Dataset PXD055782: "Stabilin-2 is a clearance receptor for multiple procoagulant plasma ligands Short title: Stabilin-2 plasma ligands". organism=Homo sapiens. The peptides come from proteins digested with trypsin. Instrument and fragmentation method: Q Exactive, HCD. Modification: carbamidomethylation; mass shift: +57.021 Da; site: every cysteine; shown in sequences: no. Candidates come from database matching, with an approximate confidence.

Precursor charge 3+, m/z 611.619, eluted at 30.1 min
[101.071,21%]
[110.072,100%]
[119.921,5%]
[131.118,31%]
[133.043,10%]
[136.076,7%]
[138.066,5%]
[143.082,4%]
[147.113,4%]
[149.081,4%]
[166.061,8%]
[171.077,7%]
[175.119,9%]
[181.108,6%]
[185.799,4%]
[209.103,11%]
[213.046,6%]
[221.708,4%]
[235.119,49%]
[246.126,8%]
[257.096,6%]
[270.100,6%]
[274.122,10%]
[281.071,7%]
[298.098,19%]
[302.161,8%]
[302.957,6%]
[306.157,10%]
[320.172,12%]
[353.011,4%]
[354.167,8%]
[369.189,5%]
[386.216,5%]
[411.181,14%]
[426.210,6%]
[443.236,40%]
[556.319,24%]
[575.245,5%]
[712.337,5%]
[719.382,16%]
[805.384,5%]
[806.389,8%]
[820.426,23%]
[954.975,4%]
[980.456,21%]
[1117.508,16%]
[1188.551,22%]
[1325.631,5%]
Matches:
  ICHPHAHCTYLGPNR (high)
Chemical formula: C78H117N27O21S2; Calculated monoisotopic mass: 1831.8359 Da; Share of listed intensity explained: 71%; Cleavages seen: 12 of 14
Peak assignments:
Imm-H: 110.072
Imm-C(cam): 133.043
Imm-Y: 136.076
y1: 175.119
internal HA-CO: 181.108
internal HA: 209.103
internal HP: 235.119
a2: 246.126
internal CH-CO: 270.100
b2: 274.122
internal CH: 298.098
internal PHA: 306.157
y3-NH3: 369.189
y3: 386.216
b3: 411.181
y4-NH3: 426.210
y4: 443.236
y5: 556.319
y6: 719.382
y7: 820.426
y8: 980.456
y9: 1117.508
y10: 1188.551
y11: 1325.631